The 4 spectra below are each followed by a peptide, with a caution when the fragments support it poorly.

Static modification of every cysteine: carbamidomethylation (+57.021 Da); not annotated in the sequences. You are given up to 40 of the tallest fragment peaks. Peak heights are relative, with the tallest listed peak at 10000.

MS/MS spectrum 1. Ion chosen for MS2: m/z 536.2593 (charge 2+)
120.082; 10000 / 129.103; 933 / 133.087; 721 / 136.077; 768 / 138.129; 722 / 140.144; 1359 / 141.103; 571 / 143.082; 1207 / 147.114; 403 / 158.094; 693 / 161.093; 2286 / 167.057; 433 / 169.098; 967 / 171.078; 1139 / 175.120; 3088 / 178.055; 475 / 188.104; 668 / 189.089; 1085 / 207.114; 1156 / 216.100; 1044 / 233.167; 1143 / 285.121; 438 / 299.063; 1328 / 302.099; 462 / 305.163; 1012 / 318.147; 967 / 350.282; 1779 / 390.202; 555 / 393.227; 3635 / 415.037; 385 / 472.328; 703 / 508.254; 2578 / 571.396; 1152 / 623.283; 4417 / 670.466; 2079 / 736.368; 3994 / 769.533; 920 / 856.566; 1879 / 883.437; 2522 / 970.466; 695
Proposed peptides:
1) TSFLDDAFR (confident)
Mass error: +0.7 ppm
Organism: Homo sapiens
Labelled peaks: 120.082: imm(F); 158.094: y1-17; 161.093: a2; 171.078: b2-18; 175.120: y1; 189.089: b2; 302.099: DDA internal; 305.163: y2-17; 318.147: b3-18; 393.227: y3; 508.254: y4; 623.283: y5; 736.368: y6; 883.437: y7; 970.466: y8

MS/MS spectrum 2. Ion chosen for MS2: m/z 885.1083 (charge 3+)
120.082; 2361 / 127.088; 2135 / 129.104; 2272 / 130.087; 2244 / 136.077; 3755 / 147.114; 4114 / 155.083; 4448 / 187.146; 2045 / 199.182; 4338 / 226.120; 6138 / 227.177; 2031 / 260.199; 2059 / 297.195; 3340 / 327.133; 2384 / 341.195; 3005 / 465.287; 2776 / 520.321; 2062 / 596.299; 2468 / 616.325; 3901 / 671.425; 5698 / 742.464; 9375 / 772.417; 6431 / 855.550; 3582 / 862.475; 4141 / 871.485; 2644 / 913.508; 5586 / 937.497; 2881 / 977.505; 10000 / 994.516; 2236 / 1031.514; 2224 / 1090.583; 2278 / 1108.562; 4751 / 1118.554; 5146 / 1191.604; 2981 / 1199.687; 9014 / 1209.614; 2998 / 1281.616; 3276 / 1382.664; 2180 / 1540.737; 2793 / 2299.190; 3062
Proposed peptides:
1) [+42.0106]-M[+15.9949]AKAAAIGIDLGTTYSCVGVFQHGK (probable)
Mass error: -0.3 ppm
Organism: Homo sapiens
Labelled peaks: 120.082: imm(F); 129.104: y1-18; 130.087: y1-17; 136.077: imm(Y); 147.114: y1; 341.195: y3; 616.325: y5; 772.417: b8; 871.485: y8; 1031.514: y9; 1118.554: y10; 1281.616: y11; 1382.664: y12; 1540.737: y14

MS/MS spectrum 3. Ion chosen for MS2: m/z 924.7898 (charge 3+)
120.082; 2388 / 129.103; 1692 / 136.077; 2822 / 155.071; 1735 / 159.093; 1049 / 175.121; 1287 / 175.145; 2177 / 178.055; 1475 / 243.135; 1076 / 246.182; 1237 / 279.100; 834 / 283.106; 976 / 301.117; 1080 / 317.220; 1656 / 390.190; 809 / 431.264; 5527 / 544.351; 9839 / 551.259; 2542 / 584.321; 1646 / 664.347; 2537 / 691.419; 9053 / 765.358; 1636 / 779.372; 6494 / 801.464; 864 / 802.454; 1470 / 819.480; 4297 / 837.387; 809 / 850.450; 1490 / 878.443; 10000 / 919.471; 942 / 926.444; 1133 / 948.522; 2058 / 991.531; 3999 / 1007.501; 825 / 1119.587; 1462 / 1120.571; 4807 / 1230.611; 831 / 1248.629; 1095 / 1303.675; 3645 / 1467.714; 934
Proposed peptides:
1) IENHEGVRRFDEILEASDGIM[+15.9949]VAR (possible)
Labelled peaks: 120.082: imm(F); 175.121: y1; 243.135: b2; 390.190: b7^2; 779.372: b7; 919.471: b15^2

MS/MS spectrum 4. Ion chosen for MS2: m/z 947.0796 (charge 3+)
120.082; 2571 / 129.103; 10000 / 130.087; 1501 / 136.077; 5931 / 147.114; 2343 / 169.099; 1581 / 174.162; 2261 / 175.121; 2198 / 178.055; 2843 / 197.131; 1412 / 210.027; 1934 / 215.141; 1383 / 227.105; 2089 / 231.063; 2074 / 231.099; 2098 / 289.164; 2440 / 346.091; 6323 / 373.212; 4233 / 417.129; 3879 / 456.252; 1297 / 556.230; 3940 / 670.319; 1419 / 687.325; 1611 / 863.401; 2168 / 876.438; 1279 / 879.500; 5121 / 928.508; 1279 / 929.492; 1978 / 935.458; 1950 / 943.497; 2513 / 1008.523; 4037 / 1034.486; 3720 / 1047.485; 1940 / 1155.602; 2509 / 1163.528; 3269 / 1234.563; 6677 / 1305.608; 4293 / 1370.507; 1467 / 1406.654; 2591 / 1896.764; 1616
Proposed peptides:
1) DDDAYKTEDSDDIHFEPVVQM[+15.9949]PEK (probable)
Mass error: -0.3 ppm
Labelled peaks: 120.082: imm(F); 129.103: y1-18; 130.087: y1-17; 136.077: imm(Y); 147.114: y1; 231.063: b2; 346.091: b3; 373.212: y3; 417.129: b4; 456.252: y4-64; 879.500: y8-64; 943.497: y8; 1370.507: b12; 1896.764: b16

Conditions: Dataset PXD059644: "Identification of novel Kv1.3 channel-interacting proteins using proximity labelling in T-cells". The sample was sourced from Homo sapiens. Proximity-labelling proteomics to find proteins interacting with the Kv1.3 potassium channel in Jurkat T cells. TurboID was fused to the N or C terminus of Kv1.3, or to a C-terminal fusion lacking the PDZ-binding motif, and stably expressed. Biotinylated proteins (streptavidin pull-down) and whole-cell proteomes were compared with untransduced control cells (n=3 per group). Enzyme: trypsin. Measurements were performed with Q Exactive as the instrument. These are deconvoluted peaks, so an ion of higher charge, the precursor included, can appear at its 1+ m/z.